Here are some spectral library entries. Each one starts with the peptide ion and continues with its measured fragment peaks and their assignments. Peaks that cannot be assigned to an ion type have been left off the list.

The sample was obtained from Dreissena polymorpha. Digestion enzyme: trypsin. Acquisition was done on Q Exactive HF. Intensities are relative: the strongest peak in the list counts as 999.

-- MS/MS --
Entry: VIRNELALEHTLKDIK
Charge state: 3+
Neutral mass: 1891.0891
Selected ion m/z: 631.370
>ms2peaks
	260.197|999 (y2)
	147.113|880 (y1)
	1038.596|673 (b9)
	796.467|542 (b7)
	807.950|497 (b14-H2O++)
	816.958|382 (b14++)
	909.547|365 (b8)
	588.329|276 (b10++)
	612.342|263 (b5)
	638.854|235 (b11++)
	1010.600|214 (a9)
	213.157|207 (b2)
	725.428|186 (b6)
	854.505|169 (y7)
	717.445|167 (y6)
ID confidence: near certain

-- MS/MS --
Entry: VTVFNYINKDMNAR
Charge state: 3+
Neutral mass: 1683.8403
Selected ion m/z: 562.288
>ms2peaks
	173.128|999 (a2)
	201.123|418 (b2)
	120.081|162 (immonium F)
	848.403|159 (y7)
	491.242|147 (y4)
	961.488|110 (y8)
	262.116|94 (int FN)
	219.149|84 (int VF-CO)
	606.265|66 (y5)
	183.112|58 (b2-H2O)
	247.144|53 (int VF)
	734.358|45 (y6)
	1124.551|44 (y9)
	136.075|43 (immonium Y)
	1238.593|42 (y10)
	425.179|34 (int FNY)
	361.186|34 (int VFN)
	693.338|31 (y11++)
	831.372|28 (y7-NH3)
	228.134|28 (int IN)
ID confidence: near certain

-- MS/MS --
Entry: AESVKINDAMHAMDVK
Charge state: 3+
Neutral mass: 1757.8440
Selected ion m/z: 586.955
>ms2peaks
	129.102|999 (y1-H2O)
	246.181|749 (y2)
	147.113|556 (y1)
	173.092|338 (a2)
	130.086|315 (y1-NH3)
	201.087|305 (b2)
	455.171|222 (int DAMH)
	288.119|204 (b3)
	270.109|175 (b3-H2O)
	228.171|139 (y2-H2O)
	563.287|135 (y5)
	700.346|131 (y6)
	757.340|126 (b14++)
	598.789|123 (b11++)
	1059.515|108 (b10)
	1131.497|101 (y10)
	209.104|90 (int HA)
	369.176|80 (b4-H2O)
	492.246|72 (y4)
ID confidence: near certain